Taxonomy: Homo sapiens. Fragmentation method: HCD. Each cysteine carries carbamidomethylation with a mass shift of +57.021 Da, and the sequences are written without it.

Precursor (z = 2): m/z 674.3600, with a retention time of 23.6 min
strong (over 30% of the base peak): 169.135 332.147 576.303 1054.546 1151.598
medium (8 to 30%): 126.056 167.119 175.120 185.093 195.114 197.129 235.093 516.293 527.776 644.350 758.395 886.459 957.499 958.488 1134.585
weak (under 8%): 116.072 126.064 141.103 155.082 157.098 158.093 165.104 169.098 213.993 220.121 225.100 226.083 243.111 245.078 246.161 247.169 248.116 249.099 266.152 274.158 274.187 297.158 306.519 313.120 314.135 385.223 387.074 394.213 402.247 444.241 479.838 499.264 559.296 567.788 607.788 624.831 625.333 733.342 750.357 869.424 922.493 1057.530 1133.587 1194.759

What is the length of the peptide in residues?
Residues: 12.

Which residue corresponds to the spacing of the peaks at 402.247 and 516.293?
Measured gap 114.046 versus residue mass 114.043: a match to asparagine (N).

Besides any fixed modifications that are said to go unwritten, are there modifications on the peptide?
No, none.

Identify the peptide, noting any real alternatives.
  VPPPAQNQNQVR | 0.90

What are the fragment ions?
mz,ion
1151.598,y10
1054.546,y9
169.135,a2
576.303,y10²⁺
758.395,y6
197.129,b2
886.459,y7
957.499,y8
175.120,y1
167.119,int. PP-CO
516.293,y4
644.350,y5
195.114,int. PP
1134.585,y10-NH3
527.776,y9²⁺
625.333,y11²⁺ 13C
624.831,y11²⁺
169.098,int. PA
297.158,int. PAQ
266.152,int. PPA
274.187,y2
869.424,y7-NH3
402.247,y3
394.213,int. PPAQ
141.103,int. PA-CO
499.264,y4-NH3
567.788,y10-NH3²⁺
385.223,y3-NH3
243.111,int. QN
158.093,y1-NH3

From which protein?
Zyxin (ZYX, Q15942), residues 332 to 343.

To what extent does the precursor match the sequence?
The theoretical value, m/z 674.3600, yields a relative error of 0.0 ppm.

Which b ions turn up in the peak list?
b2.

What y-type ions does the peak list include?
y1, y2, y3, y4, y5, y6, y7, y8, y9, y10 and y11.